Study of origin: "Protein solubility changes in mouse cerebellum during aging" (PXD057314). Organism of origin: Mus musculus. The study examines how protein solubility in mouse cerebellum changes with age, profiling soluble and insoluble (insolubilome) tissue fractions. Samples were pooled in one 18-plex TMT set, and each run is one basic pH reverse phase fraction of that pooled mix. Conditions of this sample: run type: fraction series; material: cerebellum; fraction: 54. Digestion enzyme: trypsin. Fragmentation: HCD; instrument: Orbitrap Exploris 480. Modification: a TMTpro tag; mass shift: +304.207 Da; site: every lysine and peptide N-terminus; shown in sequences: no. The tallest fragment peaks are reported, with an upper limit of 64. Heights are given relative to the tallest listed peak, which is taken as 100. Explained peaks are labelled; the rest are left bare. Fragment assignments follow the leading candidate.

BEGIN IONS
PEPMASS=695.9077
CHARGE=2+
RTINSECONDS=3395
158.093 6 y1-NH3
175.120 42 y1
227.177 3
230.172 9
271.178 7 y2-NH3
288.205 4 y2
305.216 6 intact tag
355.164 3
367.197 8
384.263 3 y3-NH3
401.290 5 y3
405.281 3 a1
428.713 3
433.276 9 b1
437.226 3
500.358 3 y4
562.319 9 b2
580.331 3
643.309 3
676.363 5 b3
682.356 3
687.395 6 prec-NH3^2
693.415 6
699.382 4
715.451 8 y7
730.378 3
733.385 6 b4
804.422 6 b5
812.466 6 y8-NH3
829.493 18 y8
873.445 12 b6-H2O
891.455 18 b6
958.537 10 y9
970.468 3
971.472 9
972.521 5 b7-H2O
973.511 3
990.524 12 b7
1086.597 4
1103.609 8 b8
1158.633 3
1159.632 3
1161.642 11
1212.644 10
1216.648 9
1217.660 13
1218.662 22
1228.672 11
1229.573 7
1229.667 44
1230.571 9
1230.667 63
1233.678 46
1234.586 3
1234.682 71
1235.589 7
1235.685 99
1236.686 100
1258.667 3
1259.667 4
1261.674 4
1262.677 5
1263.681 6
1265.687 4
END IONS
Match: QENGASVILR (0.99)
Molecular formula: C53[13C]7H104N16[15N]2O19 | Error: +7.7 ppm | Species: Mus musculus | Residues the ladder does not order: none